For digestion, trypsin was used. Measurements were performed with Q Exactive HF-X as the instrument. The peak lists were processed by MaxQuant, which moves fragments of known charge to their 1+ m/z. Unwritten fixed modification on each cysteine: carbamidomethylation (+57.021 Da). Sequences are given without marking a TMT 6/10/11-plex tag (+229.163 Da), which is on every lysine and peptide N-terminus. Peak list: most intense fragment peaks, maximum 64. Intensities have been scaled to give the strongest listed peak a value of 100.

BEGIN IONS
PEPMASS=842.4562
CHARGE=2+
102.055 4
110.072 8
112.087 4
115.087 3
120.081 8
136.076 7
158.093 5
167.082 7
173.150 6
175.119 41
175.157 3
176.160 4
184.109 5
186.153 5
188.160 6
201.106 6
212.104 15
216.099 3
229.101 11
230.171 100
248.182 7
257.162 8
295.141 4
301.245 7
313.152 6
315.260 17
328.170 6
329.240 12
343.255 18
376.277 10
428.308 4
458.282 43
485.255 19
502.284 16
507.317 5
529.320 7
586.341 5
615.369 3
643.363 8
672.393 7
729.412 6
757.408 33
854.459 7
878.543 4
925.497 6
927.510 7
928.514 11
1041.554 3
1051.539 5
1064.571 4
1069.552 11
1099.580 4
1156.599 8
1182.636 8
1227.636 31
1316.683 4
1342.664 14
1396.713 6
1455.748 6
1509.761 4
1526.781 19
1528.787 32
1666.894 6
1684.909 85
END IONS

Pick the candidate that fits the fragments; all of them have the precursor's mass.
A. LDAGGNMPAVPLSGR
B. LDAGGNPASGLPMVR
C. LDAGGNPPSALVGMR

Option: B; peptide: LDAGGNPASGLPMVR. For the b and y ions, the match counts are 9 for A, 16 for B and 10 for C.

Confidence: 99%
Peak labels:
230.17	tag ion
458.28	b2
175.12	y1
757.41	b6
485.26	y4-NH3
343.26	b1
315.26	a1
502.28	y4
1069.55	b10
1182.64	b11
257.16	y2-NH3
643.36	b5
672.39	y6
927.51	y9
854.46	b7
529.32	b3
729.41	a6
313.15	int(PASG)
328.17	int(PMV)
925.50	b8
586.34	b4
1051.54	b10-H2O
158.09	y1-NH3
112.09	imm(R-NH3)
1041.55	y10
615.37	y5
216.10	int(ASG)